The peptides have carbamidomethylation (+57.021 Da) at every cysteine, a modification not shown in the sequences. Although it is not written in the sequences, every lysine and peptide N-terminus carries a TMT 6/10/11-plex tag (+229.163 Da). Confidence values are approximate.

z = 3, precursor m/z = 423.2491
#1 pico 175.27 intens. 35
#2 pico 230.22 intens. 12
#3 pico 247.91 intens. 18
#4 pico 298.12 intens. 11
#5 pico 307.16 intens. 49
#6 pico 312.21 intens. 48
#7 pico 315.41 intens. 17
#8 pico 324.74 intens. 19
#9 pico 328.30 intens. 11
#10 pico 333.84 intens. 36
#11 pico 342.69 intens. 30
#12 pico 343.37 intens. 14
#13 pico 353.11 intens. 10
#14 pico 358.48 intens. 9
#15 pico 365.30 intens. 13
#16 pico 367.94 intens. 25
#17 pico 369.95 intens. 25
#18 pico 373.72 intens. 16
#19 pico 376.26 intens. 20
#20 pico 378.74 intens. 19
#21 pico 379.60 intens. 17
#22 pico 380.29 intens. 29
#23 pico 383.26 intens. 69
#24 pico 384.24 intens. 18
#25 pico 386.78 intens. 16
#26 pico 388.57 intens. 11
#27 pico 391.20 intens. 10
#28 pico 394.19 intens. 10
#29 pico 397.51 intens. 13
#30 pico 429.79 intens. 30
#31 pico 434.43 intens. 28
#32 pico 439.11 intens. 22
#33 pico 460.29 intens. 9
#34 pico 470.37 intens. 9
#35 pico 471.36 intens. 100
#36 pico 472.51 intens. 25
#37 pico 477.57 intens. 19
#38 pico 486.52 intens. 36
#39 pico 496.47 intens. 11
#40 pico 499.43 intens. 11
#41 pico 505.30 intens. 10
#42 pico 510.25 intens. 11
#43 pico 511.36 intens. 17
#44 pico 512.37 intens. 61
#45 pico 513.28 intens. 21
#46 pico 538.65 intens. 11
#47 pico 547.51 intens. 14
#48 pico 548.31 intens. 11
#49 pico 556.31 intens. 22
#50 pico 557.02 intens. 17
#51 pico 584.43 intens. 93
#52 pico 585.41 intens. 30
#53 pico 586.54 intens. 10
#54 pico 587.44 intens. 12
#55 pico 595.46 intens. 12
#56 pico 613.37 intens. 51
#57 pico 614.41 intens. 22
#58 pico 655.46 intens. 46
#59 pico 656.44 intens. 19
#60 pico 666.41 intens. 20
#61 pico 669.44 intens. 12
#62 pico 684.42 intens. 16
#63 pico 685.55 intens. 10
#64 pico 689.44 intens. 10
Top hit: VAALATEAHR
Certainty: 99%
Could also be: none found
Chemical formula: C52[13C]4H95N16[15N]O16; Theoretical neutral mass: 1266.7247 Da; Mass error: +0.6 ppm; Matched intensity: 52%; Bonds covered: 7 of 9; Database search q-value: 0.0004; From protein: Alpha-L-glutamate ligase-related protein ATP-grasp domain-containing protein (PECAL_2P14680, A0A8J2SK17); Taxon: Pelagomonas calceolata
Marked peaks: 175.27 -> y1, 307.16 -> y5(2+), 312.21 -> y2, 328.30 -> b5(2+), 342.69 -> y6(2+), 378.74 -> b6(2+), 383.26 -> y3, 384.24 -> y3 M+1, 471.36 -> b3, 472.51 -> b3 M+1, 512.37 -> y4, 513.28 -> y4 M+1, 547.51 -> b9(2+), 584.43 -> b4, 585.41 -> b4 M+1, 613.37 -> y5, 614.41 -> y5 M+1, 655.46 -> b5, 656.44 -> b5 M+1, 684.42 -> y6

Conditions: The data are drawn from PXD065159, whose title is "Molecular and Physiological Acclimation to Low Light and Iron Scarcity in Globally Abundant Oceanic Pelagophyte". Sample from Pelagomonas calceolata. Sample conditions: strain: CCMP1756; material: cells; medium: Aquil synthetic seawater; mixed conditions: iron replete, deplete and resupply at high and low light, day and night, plus pooled reference; fraction: 9. The digest was prepared with trypsin. Precursors were fragmented using CID; instrument: LTQ Orbitrap Velos. The fragment scans are low resolution (about ±0.5 m/z).